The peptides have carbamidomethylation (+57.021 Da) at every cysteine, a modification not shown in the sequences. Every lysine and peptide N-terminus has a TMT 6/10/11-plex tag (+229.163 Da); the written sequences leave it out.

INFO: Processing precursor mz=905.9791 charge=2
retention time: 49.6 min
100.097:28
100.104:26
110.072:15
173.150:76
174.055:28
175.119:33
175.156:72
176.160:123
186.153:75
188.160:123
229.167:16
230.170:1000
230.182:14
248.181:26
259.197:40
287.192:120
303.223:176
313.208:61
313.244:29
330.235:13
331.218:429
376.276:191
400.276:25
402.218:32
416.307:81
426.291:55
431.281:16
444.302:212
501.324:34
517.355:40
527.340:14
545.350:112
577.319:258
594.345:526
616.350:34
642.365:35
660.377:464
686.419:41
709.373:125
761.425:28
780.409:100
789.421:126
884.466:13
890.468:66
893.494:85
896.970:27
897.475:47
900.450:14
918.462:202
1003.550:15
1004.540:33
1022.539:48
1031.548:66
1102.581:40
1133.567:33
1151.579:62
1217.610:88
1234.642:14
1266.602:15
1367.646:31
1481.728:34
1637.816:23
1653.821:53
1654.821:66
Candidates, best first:
  TLTDEELADW[Dioxidation]K, probable
Modified residues: dioxidation on W10
Calculated monoisotopic mass: 1809.9402 Da
Mass error: +1.9 ppm
Share of listed intensity explained: 78%
Backbone bonds with an ion: 10 of 10
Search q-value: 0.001
Neutral mass: 1809.944 Da
Order taken from the database: none
Peak annotations:
100.097:28 (?)
100.104:26 (?)
110.072:15 (?)
173.150:76 (?)
174.055:28 (?)
175.119:33 (?)
175.156:72 (?)
176.160:123 (?)
186.153:75 (?)
188.160:123 (?)
229.167:16 (?)
230.170:1000 (tag ion)
230.182:14 (?)
248.181:26 (?)
259.197:40 (?)
287.192:120 (?)
303.223:176 (a_1)
313.208:61 (?)
313.244:29 (?)
330.235:13 (?)
331.218:429 (b_1)
376.276:191 (y_1)
400.276:25 (?)
402.218:32 (?)
416.307:81 (a_2)
426.291:55 (b_2-H2O)
431.281:16 (?)
444.302:212 (b_2)
501.324:34 (?)
517.355:40 (a_3)
527.340:14 (b_3-H2O)
545.350:112 (b_3)
577.319:258 (y_2-NH3)
594.345:526 (y_2)
616.350:34 (?)
642.365:35 (b_4-H2O)
660.377:464 (b_4)
686.419:41 (?)
709.373:125 (y_3)
761.425:28 (a_5)
780.409:100 (y_4)
789.421:126 (b_5)
884.466:13 (?)
890.468:66 (a_6)
893.494:85 (y_5)
896.970:27 (prec-H2O++)
897.475:47 (prec-H2O++ M+1)
900.450:14 (b_6-H2O)
918.462:202 (b_6)
1003.550:15 (a_7)
1004.540:33 (?)
1022.539:48 (y_6)
1031.548:66 (b_7)
1102.581:40 (b_8)
1133.567:33 (y_7-H2O)
1151.579:62 (y_7)
1217.610:88 (b_9)
1234.642:14 (?)
1266.602:15 (y_8)
1367.646:31 (y_9)
1481.728:34 (?)
1637.816:23 (?)
1653.821:53 (?)
1654.821:66 (?)

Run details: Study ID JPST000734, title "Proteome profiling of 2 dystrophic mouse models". The analysed material came from Mus musculus. Experimental condition: strain: C57BL/6 background; material: tibialis anterior muscle; health: mixed: healthy and Duchenne muscular dystrophy models; multiplexed genotypes: wild type, mdx, mdx52 (3 mice each); fraction: IEF fraction 14. Digestion enzyme: trypsin. How were the spectra acquired? On Q Exactive, using HCD.